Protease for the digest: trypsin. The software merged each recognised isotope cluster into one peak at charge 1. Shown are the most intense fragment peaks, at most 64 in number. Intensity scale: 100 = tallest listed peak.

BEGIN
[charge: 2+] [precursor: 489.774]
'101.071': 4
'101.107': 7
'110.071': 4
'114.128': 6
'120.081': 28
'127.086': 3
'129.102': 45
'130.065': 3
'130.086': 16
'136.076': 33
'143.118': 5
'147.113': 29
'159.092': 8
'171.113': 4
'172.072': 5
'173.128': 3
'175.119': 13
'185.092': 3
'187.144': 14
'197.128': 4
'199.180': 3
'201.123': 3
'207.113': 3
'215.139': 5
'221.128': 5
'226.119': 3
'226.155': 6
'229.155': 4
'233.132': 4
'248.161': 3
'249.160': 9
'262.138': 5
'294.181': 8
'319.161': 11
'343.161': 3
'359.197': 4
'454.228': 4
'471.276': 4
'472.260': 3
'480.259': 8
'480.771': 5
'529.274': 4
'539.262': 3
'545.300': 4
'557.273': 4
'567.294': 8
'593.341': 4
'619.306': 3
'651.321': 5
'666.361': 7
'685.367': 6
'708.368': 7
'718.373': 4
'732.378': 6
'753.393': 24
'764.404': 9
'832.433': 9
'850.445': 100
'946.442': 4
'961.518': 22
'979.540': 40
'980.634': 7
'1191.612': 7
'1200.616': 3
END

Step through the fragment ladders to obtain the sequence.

Precursor: m/z 489.774; charge: 2+; neutral mass: 977.533 Da.

y series read C-terminus first; origin at water plus a proton (19.018):
y1 147.113: +128.095 = K
y2 294.181: +147.068 = F
y3 480.259: +186.078 = W
y4 567.294: +87.035 = S
y5 666.361: +99.067 = V
y6 753.393: +87.032 = S
y7 850.445: +97.052 = P
The whole peptide (MH+) lies 128.10 above the last y ion, matching K

From the N-terminus, the b series, with one proton (1.007) as its origin:
b2 226.155: +225.148 = possibly K + P
b(n) 685.367: +459.212 = a stretch that the mass alone does not identify
b(n) 832.433: +147.066 = F
Step from the final b ion to the whole peptide (MH+ - H2O): 128.10 = K

Answer: the peptide is KPSVSWFK, with calculated mass 977.533 Da.

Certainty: 99%
Peaks accounted for: 147.113 -> y(1) | 294.181 -> y(2) | 480.259 -> y(3) | 567.294 -> y(4) | 666.361 -> y(5) | 753.393 -> y(6) | 850.445 -> y(7) | 226.155 -> b(2) | 685.367 -> b(6) | 832.433 -> b(7) | 129.102 -> y(1)-H2O | 130.086 -> y(1)-NH3 | 101.107 -> a(1) | 480.771 -> precursor-H2O 2+ | 185.092 -> int. PS | 557.273 -> int. PSVSW | 120.081 -> imm F | 159.092 -> imm W